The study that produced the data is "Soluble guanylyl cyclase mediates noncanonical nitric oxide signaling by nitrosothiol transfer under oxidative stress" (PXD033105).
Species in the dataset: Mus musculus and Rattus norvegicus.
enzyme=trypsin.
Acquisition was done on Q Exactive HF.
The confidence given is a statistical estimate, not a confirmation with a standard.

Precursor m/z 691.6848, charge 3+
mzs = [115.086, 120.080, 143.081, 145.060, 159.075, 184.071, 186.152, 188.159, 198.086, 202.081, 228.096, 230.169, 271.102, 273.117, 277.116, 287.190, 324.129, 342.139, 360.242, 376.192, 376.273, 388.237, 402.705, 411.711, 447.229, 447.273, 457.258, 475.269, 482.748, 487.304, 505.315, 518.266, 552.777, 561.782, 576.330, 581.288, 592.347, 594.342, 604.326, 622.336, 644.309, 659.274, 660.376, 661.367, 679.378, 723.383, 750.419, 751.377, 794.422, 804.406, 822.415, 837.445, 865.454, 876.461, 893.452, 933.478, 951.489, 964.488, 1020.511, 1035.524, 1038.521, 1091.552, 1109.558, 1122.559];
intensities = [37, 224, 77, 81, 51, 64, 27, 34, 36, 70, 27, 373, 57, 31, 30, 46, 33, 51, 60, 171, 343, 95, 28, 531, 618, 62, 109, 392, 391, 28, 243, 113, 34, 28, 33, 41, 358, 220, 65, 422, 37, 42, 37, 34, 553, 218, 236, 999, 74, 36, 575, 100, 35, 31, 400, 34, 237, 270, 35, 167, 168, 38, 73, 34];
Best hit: [+229.1629]-GTSFEAAAASGGSASSEK[+229.1629]
Confidence: secure
Backbone bonds with an ion: 16 of 17
Protein: Electron transfer flavoprotein subunit alpha, mitochondrial (Etfa, P13803)
Fragment annotation: 115.086 AA-CO internal; 120.080 imm. F; 143.081 AA internal; 145.060 SG internal; 159.075 AS internal; 184.071 SGG-H2O internal; 202.081 SGG internal; 230.169 whole tag; 273.117 ASGG internal; 277.116 FE internal; 287.190 b1; 360.242 a2; 376.273 y1; 388.237 b2; 447.273 a3; 457.258 b3-H2O; 475.269 b3; 487.304 y2-H2O; 505.315 y2; 592.347 y3; 594.342 a4; 604.326 b4-H2O; 622.336 b4; 661.367 y4-H2O; 679.378 y4; 723.383 a5; 750.419 y5; 751.377 b5; 794.422 a6; 804.406 b6-H2O; 822.415 b6; 837.445 y6; 865.454 a7; 876.461 y7-H2O; 893.452 b7; 933.478 y8-H2O; 951.489 y8; 964.488 b8; 1020.511 y9-H2O; 1035.524 b9; 1038.521 y9; 1091.552 y10-H2O; 1109.558 y10; 1122.559 b10